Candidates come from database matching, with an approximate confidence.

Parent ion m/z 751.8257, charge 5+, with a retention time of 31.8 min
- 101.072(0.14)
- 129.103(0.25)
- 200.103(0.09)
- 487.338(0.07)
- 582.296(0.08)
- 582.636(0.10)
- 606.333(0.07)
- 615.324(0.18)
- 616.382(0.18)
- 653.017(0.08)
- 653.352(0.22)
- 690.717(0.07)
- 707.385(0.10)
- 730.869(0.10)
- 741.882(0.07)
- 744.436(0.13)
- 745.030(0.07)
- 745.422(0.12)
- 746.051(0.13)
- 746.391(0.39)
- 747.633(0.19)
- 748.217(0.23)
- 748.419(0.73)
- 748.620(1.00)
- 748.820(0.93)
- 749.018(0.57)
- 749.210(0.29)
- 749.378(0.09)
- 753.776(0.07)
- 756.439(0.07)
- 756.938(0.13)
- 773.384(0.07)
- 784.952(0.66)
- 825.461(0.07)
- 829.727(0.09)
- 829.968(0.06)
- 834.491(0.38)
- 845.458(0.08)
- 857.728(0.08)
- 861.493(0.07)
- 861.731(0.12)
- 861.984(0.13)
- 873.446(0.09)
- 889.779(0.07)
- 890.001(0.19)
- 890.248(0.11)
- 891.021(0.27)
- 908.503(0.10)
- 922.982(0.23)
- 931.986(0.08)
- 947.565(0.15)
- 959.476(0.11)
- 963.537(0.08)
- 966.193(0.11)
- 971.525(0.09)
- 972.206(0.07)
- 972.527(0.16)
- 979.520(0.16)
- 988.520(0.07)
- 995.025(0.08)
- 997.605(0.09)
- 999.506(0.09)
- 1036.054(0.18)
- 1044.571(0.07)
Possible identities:
#1 QALQDAKLSWQDIHQVILVGGSTRVPAVQEAIRK (90%)
Mods: none
Monoisotopic mass: 3754.0642 Da
Mass error: +7.4 ppm
Cleavages seen: 11 of 33
Source protein: Chaperone protein DnaK (dnaK, A0A8S0WDN3)
Position in protein: 293-326
Protein's organism: Acididesulfobacillus acetoxydans
Measured neutral mass: 3754.092 Da
Stretches of unproven order: Q1-A2, L3-I13, H14-V16, G21-A27, A31-K34
Explained peaks: 101.072 a1, 129.103 y1-H2O, 200.103 b2, 487.338 y4, 616.382 y5, 744.436 y6, 748.217 precursor-H2O^5, 748.419 precursor-NH3^5, 748.620 precursor-NH3^5 13C, 748.820 precursor-NH3^5 13C2, 749.018 precursor-NH3^5 13C3, 749.378 b13^2, 756.439 y14^2, 756.938 y14^2 13C, 784.952 y15^2, 825.461 y16-H2O^2, 834.491 y16^2, 873.446 b15-NH3^2, 891.021 y17^2, 922.982 b16-NH3^2, 947.565 y18^2, 971.525 b27^3, 979.520 b17-NH3^2, 1036.054 b18-NH3^2, 1044.571 b18^2

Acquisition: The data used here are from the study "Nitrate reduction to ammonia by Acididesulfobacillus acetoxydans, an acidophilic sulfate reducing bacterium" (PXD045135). The sample was prepared from Acididesulfobacillus acetoxydans. The sample: strain: DSM 29876; material: cells; medium: anoxic basal medium with glycerol and yeast extract; time: mid-exponential phase; treatment: sulfate as electron acceptor (20 mM sulfate). Enzyme: trypsin. These are HCD spectra acquired on Orbitrap Exploris 480.